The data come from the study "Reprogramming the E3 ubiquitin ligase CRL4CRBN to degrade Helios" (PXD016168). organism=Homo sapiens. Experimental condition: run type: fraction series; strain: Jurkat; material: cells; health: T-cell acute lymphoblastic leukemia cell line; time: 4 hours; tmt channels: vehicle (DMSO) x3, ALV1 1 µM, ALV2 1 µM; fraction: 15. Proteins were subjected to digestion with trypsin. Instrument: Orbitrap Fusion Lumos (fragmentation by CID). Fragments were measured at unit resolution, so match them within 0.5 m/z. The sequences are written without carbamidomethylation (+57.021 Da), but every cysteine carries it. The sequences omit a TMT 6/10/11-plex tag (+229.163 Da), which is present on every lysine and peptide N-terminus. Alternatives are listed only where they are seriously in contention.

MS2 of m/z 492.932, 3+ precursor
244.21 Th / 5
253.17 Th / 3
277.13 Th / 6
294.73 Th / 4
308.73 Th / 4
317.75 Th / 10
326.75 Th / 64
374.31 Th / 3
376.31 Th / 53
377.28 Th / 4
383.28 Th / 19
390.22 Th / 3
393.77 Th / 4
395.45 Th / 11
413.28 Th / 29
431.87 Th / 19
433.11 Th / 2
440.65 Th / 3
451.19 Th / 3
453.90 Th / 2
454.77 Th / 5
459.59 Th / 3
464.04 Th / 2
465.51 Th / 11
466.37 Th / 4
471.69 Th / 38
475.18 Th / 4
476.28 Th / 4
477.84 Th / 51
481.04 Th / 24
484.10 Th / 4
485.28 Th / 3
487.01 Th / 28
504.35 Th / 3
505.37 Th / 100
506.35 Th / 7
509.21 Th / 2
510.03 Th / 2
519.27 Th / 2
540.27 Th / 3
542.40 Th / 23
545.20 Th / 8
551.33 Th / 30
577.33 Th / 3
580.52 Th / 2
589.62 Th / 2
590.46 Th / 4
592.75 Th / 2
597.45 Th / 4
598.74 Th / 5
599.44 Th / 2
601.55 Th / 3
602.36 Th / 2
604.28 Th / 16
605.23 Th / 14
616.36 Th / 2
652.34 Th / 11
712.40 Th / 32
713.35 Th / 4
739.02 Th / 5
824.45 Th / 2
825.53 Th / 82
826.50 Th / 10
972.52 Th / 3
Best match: FYGDLM(+15.99)EK, probability 99%
Backbone bonds with an ion: 6 of 7
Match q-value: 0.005
Species: Homo sapiens
Residues whose order the peaks leave open: F1-Y2
Peaks accounted for:
244.21 Th / 5 [?]
253.17 Th / 3 [y2(2+)]
277.13 Th / 6 [?]
294.73 Th / 4 [?]
308.73 Th / 4 [?]
317.75 Th / 10 [?]
326.75 Th / 64 [y3(2+)]
374.31 Th / 3 [?]
376.31 Th / 53 [y1]
377.28 Th / 4 [?]
383.28 Th / 19 [y4(2+)]
390.22 Th / 3 [?]
393.77 Th / 4 [?]
395.45 Th / 11 [?]
413.28 Th / 29 [b5(2+)]
431.87 Th / 19 [y5-18(2+)]
433.11 Th / 2 [?]
440.65 Th / 3 [?]
451.19 Th / 3 [?]
453.90 Th / 2 [?]
454.77 Th / 5 [?]
459.59 Th / 3 [?]
464.04 Th / 2 [?]
465.51 Th / 11 [?]
466.37 Th / 4 [?]
471.69 Th / 38 [?]
475.18 Th / 4 [?]
476.28 Th / 4 [?]
477.84 Th / 51 [b6-18(2+)]
481.04 Th / 24 [?]
484.10 Th / 4 [?]
485.28 Th / 3 [?]
487.01 Th / 28 [?]
504.35 Th / 3 [?]
505.37 Th / 100 [y2]
506.35 Th / 7 [y2 isotope]
509.21 Th / 2 [?]
510.03 Th / 2 [?]
519.27 Th / 2 [?]
540.27 Th / 3 [b2]
542.40 Th / 23 [?]
545.20 Th / 8 [?]
551.33 Th / 30 [?]
577.33 Th / 3 [?]
580.52 Th / 2 [?]
589.62 Th / 2 [?]
590.46 Th / 4 [?]
592.75 Th / 2 [?]
597.45 Th / 4 [b3]
598.74 Th / 5 [?]
599.44 Th / 2 [?]
601.55 Th / 3 [?]
602.36 Th / 2 [?]
604.28 Th / 16 [?]
605.23 Th / 14 [?]
616.36 Th / 2 [?]
652.34 Th / 11 [y3]
712.40 Th / 32 [b4]
713.35 Th / 4 [b4 isotope]
739.02 Th / 5 [?]
824.45 Th / 2 [?]
825.53 Th / 82 [b5]
826.50 Th / 10 [b5 isotope]
972.52 Th / 3 [b6]